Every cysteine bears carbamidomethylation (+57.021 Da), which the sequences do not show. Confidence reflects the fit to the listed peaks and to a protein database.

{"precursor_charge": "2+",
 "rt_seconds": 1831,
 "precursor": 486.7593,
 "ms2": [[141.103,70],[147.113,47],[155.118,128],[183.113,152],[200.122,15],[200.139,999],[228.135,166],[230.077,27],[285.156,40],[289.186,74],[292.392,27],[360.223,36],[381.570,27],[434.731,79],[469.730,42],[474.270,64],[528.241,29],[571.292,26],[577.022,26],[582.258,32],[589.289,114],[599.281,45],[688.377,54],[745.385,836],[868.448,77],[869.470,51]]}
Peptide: NIGVDNAAAK
Certainty: confident
Chemical formula: C40H69N13O15; Error: +0.5 ppm; Share of listed intensity explained: 74%; Bonds covered: 7 of 9; Protein match: T-complex protein 1 subunit beta (BV898_07507, A0A1W0WTF8); Protein positions: 70-79; Organism: Hypsibius exemplaris; Neutral mass: 971.504 Da; Residues the ladder does not order: N1-I2
Peaks accounted for: 147.113 (y1+), 200.139 (a2+), 228.135 (b2+), 230.077 (internal DN), 285.156 (b3+), 289.186 (y3+), 360.223 (y4+), 474.270 (y5+), 571.292 (y6-H2O+), 589.289 (y6+), 745.385 (y8+)

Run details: Species in the dataset: Ramazzottius varieornatus and Hypsibius exemplaris. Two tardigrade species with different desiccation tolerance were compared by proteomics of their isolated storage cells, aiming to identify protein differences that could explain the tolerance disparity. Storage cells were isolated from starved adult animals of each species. Experimental condition: material: storage cells; treatment: starved 48 h. The sample was digested using trypsin. Instrument = Orbitrap Exploris 480; fragmentation = HCD.